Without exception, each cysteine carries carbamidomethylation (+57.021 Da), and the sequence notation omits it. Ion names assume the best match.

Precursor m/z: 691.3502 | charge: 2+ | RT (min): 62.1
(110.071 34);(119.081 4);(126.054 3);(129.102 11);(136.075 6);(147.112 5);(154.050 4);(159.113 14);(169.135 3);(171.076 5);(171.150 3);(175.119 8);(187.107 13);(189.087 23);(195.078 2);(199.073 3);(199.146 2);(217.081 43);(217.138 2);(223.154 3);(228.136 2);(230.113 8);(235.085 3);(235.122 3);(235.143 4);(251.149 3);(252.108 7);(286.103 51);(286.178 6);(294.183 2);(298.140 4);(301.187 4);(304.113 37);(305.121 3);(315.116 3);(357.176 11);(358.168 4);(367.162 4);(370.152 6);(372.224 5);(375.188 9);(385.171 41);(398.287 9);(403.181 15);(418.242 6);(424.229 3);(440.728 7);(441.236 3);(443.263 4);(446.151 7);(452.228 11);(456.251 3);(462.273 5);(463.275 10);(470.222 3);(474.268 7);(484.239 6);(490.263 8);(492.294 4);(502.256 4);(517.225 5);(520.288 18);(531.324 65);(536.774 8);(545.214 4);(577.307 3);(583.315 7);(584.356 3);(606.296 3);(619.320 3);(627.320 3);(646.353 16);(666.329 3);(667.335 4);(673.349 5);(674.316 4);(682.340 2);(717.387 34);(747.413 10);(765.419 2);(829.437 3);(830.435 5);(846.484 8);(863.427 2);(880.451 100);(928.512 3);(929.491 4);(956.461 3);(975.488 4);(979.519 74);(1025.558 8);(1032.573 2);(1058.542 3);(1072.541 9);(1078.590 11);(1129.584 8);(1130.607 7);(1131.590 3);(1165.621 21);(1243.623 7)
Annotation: 880.451: y7; 979.519: y8; 531.324: y4; 286.103: b3-H2O; 217.081: b2; 385.171: b4-H2O; 304.113: b3; 717.387: y6; 189.087: a2; 1165.621: y10; 646.353: y5; 403.181: b4; 159.113: SV-CO internal; 187.107: SV internal; 1078.590: y9; 375.188: a4; 398.287: IRK internal; 490.263: y8++; 440.728: y7++; 583.315: y10++; 136.075: imm Y; 484.239: b5-H2O; 286.178: SVV internal; 418.242: y3; 171.150: VV-CO internal; 199.073: b2-H2O; 863.427: y7-NH3; 682.340: parent-H2O++; 199.146: VV internal
Matches:
1. SESVVYADIRKD	99%
PTMs: none
Formula: C59H96N16O22
Backbone bonds with an ion: 8 of 11
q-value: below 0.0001
Protein match: Myelin protein zero-like protein 1 (Mpzl1, Q3TEW6)
Position in protein: 259-270
Organism: Mus musculus
Observed mass: 1380.686 Da
Order not shown by the fragments: S1-E2, R10-D12

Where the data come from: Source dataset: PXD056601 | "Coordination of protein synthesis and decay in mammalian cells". The sample was sourced from Mus musculus. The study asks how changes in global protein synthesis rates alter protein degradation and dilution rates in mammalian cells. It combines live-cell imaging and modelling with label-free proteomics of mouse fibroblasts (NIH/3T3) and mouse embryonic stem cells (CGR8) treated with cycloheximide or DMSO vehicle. The peptides come from proteins digested with trypsin. The spectra come from Orbitrap Exploris 480, and fragmentation was by HCD.